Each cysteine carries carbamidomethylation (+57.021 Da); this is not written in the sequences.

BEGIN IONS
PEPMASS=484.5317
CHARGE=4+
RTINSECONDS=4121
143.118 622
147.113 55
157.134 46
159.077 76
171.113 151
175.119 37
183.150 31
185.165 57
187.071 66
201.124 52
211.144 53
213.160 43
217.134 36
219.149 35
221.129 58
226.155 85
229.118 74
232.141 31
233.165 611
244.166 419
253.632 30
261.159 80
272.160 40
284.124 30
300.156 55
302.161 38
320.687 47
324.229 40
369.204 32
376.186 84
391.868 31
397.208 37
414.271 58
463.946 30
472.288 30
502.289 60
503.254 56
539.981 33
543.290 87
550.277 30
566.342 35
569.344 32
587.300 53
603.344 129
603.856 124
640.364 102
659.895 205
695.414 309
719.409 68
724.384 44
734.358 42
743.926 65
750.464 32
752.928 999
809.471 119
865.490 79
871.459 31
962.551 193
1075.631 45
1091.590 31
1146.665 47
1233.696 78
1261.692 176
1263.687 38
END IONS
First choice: AVFIDALSRPPKPEGLPK
Certainty: secure, 99%
PTMs: none
Calculated monoisotopic mass: 1934.0989 Da
Error: -0.6 ppm
Intensity explained: 70%
Bonds covered: 10 of 17
Residues the ladder does not order: A1-V2, L7-K12, G15-L16
Fragment ions: 143.12 -> a2, 147.11 -> y1, 159.08 -> DA-CO internal, 171.11 -> b2, 183.15 -> LP-CO internal, 187.07 -> DA internal, 201.12 -> LS internal, 211.14 -> LP internal, 226.16 -> y2-H2O, 229.12 -> ID internal, 233.17 -> FI-CO internal, 244.17 -> y2, 261.16 -> FI internal, 272.16 -> y5++, 284.12 -> PEG internal, 300.16 -> IDA internal, 320.69 -> y6++, 376.19 -> FID internal, 397.21 -> PEGL internal, 414.27 -> y4, 463.95 -> y13+++, 502.29 -> y14+++, 539.98 -> y15+++, 640.36 -> y6, 659.90 -> y12++, 695.41 -> y13++, 743.93 -> y14-H2O++, 752.93 -> y14++, 809.47 -> y15++

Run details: Species sampled: Methylocystis hydrogenophila. Sample conditions: strain: SC2; material: cells. Proteins were subjected to digestion with trypsin. Mass spectrometer: Q Exactive.